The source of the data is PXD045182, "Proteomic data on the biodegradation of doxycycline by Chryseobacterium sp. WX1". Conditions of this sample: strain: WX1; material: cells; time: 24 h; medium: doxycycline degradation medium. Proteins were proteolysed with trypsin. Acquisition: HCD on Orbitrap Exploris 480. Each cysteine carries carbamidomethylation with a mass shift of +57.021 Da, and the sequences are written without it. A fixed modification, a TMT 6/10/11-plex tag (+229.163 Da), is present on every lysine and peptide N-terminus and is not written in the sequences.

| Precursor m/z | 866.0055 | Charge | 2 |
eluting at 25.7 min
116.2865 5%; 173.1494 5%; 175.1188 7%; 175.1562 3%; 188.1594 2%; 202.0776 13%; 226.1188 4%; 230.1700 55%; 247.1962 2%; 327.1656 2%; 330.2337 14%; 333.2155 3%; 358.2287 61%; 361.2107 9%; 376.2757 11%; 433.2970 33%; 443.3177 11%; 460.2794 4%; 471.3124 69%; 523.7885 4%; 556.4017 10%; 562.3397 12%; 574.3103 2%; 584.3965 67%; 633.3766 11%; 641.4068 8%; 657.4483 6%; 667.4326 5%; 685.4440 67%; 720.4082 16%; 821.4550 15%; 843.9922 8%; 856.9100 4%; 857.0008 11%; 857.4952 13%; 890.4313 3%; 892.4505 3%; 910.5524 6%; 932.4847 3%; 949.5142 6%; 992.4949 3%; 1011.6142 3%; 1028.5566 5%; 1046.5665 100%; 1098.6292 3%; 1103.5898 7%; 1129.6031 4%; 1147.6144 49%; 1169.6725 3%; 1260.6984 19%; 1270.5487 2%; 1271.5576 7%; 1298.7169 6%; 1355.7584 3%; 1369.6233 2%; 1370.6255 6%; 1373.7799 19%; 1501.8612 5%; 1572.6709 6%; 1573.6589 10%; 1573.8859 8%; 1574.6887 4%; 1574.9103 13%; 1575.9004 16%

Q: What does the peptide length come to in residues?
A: Residue count: 12.

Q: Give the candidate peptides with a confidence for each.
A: QLITPQTSAEGK
Reliability: firm

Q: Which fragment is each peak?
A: 376.2757 (y1); 433.2970 (y2); 562.3397 (y3); 633.3766 (y4); 720.4082 (y5); 821.4550 (y6); 949.5142 (y7); 1046.5665 (y8); 523.7885 (y8++); 1147.6144 (y9); 574.3103 (y9++); 1260.6984 (y10); 1373.7799 (y11); 358.2287 (b1); 471.3124 (b2); 584.3965 (b3); 685.4440 (b4); 910.5524 (b6); 1098.6292 (b8); 1169.6725 (b9); 1298.7169 (b10); 932.4847 (y7-NH3); 1028.5566 (y8-H2O); 1129.6031 (y9-H2O); 667.4326 (b4-H2O); 330.2337 (a1); 443.3177 (a2); 556.4017 (a3); 657.4483 (a4); 857.0008 (parent-H2O++); 857.4952 (parent-NH3++); 226.1188 (int PQ); 327.1656 (int TPQ); 230.1700 (intact tag)

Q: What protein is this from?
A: Succinate--CoA ligase [ADP-forming] subunit beta (sucC, A0A411DKH7, Chryseobacterium indologenes), residues 84 to 95.